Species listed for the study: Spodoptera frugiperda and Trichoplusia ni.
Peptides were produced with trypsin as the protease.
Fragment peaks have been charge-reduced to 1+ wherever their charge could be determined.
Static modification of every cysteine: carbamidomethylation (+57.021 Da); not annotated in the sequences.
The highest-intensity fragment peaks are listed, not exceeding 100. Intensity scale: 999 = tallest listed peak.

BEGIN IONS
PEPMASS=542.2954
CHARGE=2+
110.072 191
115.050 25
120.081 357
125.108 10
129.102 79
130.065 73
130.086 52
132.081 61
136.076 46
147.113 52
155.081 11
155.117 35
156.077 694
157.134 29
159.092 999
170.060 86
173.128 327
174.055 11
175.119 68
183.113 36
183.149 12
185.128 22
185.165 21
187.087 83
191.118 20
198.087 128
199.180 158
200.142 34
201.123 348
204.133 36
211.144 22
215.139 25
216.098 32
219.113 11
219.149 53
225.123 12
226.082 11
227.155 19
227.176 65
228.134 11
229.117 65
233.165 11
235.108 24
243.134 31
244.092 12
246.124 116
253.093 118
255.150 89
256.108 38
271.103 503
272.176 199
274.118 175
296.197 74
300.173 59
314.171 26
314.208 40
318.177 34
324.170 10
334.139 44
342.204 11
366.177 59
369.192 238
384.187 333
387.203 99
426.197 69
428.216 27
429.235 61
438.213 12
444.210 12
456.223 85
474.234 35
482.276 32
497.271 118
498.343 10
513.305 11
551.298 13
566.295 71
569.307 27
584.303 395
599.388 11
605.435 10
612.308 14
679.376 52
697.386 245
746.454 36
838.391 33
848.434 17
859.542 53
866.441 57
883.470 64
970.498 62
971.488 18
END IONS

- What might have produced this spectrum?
    ISWLSILDH - confident

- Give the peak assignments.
  110.072 (imm(H)); 156.077 (y1); 159.092 (imm(W)); 173.128 (a2); 183.113 (b2-H2O); 199.180 (int IL-CO); 201.123 (b2); 227.176 (int IL); 229.117 (int LD); 246.124 (int SW-CO); 253.093 (y2-H2O); 256.108 (int SW-H2O); 271.103 (y2); 272.176 (int WL-CO); 274.118 (int SW); 296.197 (int LSI-H2O); 300.173 (int WL); 314.208 (int LSI); 342.204 (int ILD); 366.177 (y3-H2O); 369.192 (b3-H2O); 384.187 (y3); 387.203 (b3); 429.235 (int SILD); 474.234 (int SWLS); 482.276 (b4-H2O); 497.271 (y4); 566.295 (y5-H2O); 569.307 (b5-H2O); 584.303 (y5); 679.376 (y6-H2O); 697.386 (y6); 883.470 (y7); 970.498 (y8)

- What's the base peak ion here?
  The ion at m/z 159.092 is imm(W), corresponding to the immonium ion of tryptophan.

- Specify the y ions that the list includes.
  y1, y2, y3, y4, y5, y6, y7 and y8.

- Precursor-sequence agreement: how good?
  The calculated m/z equals 542.2953; accordingly, the error equals +0.2 ppm.